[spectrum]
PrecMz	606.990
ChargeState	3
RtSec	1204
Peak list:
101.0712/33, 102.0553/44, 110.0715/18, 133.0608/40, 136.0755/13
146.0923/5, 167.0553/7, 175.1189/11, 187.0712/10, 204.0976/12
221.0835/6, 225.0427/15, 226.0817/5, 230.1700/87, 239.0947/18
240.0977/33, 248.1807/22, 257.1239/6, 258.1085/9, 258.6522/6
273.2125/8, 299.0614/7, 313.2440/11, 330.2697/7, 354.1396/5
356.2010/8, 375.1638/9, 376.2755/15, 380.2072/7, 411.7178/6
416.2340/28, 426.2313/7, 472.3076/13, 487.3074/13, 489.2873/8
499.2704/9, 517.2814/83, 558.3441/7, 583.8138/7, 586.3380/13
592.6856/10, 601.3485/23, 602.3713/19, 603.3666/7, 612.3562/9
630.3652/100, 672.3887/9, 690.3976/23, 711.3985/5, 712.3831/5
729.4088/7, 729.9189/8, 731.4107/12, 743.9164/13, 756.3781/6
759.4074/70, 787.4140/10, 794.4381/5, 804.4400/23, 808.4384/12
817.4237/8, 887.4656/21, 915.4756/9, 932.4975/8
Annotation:
ion	m/z
y1 +N	133.0608
y2 +A	204.0976
y4 +K(tmt)E	690.3976
y5 +N	804.4400
y6 +Q	932.4975
b2 +(tmt)-AD	416.2340
b3 +T	517.2814
b4 +L	630.3652
b5 +E	759.4074
b6 +Q	887.4656
b9 2+ +QNK(tmt)	743.9164
b10 2+ +E	808.4384
y2-NH3	187.0712
y4-H2O	672.3887
y5-NH3	787.4140
y6-NH3	915.4756
b3-H2O	499.2704
b4-H2O	612.3562
a1	273.2125
a3	489.2873
a4	602.3713
a5	731.4107
EQ-H2O internal	240.0977
QQ internal	257.1239
EQ internal	258.1085
NK(tmt) internal	472.3076
K(tmt)E internal	487.3074
K(tmt)EA internal	558.3441
NK(tmt)E internal	601.3485
QNK(tmt)E internal	729.4088
imm Q	101.0712
imm E	102.0553
tag ion	230.1700
Hits:
1. (tmt)-ADTLEQQNK(tmt)EAN: 0.99
Molecular formula: C70[13C]8H129N19[15N]2O28
Calculated mass: 1817.9525 Da
Bond coverage: 10 of 11
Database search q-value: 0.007
Peptide ends: one end was not made by the enzyme
Order not fixed by the main ion series: A1-D2

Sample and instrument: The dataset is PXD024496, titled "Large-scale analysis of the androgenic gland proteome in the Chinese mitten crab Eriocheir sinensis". Derived from Eriocheir sinensis. Conditions of this sample: material: androgenic gland. Enzyme used for proteolysis: trypsin. How were the spectra acquired? On Q Exactive HF, using HCD.